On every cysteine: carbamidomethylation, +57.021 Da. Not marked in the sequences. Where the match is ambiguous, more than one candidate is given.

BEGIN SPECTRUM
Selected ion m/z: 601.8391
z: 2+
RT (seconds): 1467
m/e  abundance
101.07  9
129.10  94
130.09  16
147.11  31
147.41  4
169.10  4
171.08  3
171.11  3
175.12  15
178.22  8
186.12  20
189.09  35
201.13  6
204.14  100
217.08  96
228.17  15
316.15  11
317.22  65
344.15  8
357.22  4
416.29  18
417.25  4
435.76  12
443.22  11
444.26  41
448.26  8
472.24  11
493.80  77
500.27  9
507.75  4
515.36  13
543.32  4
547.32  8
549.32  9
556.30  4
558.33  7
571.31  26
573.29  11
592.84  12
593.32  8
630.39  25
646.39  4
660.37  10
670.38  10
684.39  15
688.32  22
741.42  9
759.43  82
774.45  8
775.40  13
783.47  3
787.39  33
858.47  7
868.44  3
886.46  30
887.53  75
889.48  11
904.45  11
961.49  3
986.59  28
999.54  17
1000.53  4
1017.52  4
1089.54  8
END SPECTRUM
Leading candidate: SEVKEDVVLGK - confident
Mods: none | Formula: C52H91N13O19 | Matched intensity: 82% | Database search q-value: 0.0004 | Termini: one end was not made by the enzyme | Order not shown by the fragments: none
Fragment assignments: 129.10 = y1-H2O, 130.09 = y1-NH3, 147.11 = y1, 171.11 = int LG, 186.12 = y2-H2O, 189.09 = a2, 204.14 = y2, 217.08 = b2, 228.17 = int VK, 316.15 = b3, 317.22 = y3, 344.15 = int EDV, 357.22 = int EVK, 416.29 = y4, 435.76 = y8-NH3^2, 443.22 = int EDVV, 444.26 = y8^2, 472.24 = int VKED, 493.80 = y9^2, 515.36 = y5, 549.32 = y10-H2O^2, 558.33 = y10^2, 573.29 = b5, 592.84 = parent-H2O^2, 630.39 = y6, 688.32 = b6, 741.42 = y7-H2O, 759.43 = y7, 787.39 = b7, 858.47 = a8, 868.44 = b8-H2O, 886.46 = b8, 887.53 = y8, 986.59 = y9, 999.54 = b9

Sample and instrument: Conditions of this sample: run type: standard; material: synthetic tryptic peptide pool. Data were collected with HCD fragmentation on Orbitrap Fusion ETD. The peptides are synthetic standards.